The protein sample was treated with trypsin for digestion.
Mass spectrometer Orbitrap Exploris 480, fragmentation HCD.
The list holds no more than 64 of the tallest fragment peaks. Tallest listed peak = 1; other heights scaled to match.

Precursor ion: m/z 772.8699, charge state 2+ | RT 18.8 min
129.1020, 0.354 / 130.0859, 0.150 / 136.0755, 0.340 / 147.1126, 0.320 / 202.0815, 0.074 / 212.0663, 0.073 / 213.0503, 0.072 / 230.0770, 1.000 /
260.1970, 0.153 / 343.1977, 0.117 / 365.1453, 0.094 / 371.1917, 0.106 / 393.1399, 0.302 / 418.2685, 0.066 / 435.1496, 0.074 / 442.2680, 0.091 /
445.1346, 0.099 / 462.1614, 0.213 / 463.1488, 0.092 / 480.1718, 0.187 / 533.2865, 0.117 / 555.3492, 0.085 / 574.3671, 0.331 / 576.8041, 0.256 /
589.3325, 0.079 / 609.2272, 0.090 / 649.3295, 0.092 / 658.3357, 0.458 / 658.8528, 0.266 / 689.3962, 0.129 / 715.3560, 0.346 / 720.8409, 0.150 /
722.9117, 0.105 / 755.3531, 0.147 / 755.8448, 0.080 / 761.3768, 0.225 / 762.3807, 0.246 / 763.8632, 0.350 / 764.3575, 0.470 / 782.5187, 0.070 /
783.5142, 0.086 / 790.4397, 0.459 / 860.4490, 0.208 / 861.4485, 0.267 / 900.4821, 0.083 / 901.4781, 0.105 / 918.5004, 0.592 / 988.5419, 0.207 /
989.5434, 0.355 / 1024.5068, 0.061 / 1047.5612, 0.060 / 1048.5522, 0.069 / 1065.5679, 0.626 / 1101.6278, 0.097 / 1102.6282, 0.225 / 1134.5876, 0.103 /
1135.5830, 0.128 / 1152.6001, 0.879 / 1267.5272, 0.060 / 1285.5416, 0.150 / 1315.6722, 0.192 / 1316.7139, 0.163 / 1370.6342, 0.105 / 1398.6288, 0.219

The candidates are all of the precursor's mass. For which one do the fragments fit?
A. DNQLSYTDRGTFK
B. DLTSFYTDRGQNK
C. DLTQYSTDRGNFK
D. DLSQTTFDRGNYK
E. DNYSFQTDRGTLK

E. The counts of b and y ions that match are 6 for A, 3 for B, 3 for C, 3 for D and 19 for E.

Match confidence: 0.99
Assigned peaks:
230.0770: b2
1152.6001: y10
1065.5679: y9
918.5004: y8
764.3575: precursor-NH3²⁺
790.4397: y7
658.3357: y11²⁺
129.1020: y1-H2O
763.8632: precursor-H2O²⁺
715.3560: y12²⁺
136.0755: imm. Y
574.3671: y5
147.1126: y1
393.1399: b3
576.8041: y10²⁺
1398.6288: b12
462.1614: b4-H2O
1315.6722: y11
480.1718: b4
260.1970: y2
1285.5416: b11
130.0859: y1-NH3
689.3962: y6
1135.5830: y10-NH3
533.2865: y9²⁺
1370.6342: a12
901.4781: y8-NH3
1134.5876: y10-H2O
365.1453: a3
463.1488: b4-NH3
649.3295: y11-H2O²⁺
609.2272: b5-H2O
900.4821: y8-H2O
202.0815: a2
212.0663: b2-H2O
213.0503: b2-NH3
418.2685: y4
1267.5272: b11-H2O
1047.5612: y9-H2O
Likely also present: VKDVIKVGDEITAR (2+), giving b3 343.1977, b4 442.2680, b5 555.3492, y5 589.3325, y7 761.3768, y8 860.4490, y9 988.5419, y10 1101.6278